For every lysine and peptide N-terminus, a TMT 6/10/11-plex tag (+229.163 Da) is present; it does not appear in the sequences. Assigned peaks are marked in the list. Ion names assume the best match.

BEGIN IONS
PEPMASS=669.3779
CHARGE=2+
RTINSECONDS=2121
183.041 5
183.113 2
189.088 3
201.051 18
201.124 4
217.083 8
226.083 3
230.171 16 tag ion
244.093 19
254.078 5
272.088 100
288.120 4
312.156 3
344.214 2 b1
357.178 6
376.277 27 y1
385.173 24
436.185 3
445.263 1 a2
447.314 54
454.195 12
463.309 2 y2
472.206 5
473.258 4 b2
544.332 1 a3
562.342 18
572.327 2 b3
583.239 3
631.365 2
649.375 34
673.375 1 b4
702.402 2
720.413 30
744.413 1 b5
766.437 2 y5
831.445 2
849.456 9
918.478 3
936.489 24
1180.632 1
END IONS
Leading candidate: NEVTAMSK (90%)
Mods: only the fixed ones; Elemental formula: C51[13C]8H102N12[15N]2O18S; Monoisotopic mass: 1336.7426 Da; Share of listed intensity explained: 13%; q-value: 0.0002; Neutral mass: 1336.741 Da; Stretches of unproven order: none

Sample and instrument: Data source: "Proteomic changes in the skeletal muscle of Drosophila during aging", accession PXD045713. Taxonomy: Drosophila melanogaster. Sample conditions: run type: fraction series; strain: w1118; material: thorax (skeletal muscle), male; mixed conditions: age 1 week and 8 weeks; fraction: 14. Protease: trypsin. Data were collected with HCD fragmentation on Orbitrap Fusion.